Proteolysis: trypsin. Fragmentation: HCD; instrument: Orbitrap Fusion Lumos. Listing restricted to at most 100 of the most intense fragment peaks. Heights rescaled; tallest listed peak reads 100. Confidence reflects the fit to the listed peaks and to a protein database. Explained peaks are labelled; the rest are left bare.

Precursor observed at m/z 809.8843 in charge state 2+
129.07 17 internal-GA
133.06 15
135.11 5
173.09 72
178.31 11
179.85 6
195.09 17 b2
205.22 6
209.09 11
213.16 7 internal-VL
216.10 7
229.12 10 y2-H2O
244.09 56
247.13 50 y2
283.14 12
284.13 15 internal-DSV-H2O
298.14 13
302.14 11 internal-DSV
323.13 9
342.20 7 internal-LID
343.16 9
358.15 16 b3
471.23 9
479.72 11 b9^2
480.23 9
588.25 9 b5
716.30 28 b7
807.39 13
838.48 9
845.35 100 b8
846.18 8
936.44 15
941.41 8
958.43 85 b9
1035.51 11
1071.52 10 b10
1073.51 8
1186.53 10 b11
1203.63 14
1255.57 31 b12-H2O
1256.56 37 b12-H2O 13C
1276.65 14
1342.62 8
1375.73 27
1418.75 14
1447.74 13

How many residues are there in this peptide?
Peptide length = 15 residues.

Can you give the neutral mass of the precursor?
Mass (neutral) 1617.754 Da, computed as (m/z − 1.00728) × 2.

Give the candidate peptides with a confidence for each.
GHYTEGAELIDSVLD
Chance of being right: 99%

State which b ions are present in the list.
b2, b3, b5, b7, b8, b9, b10 and b11.

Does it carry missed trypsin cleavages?
It has none.

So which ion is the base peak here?
The signal at m/z 845.35 corresponds to b8, namely the first 8 residues (GHYTEGAE), charge 1+.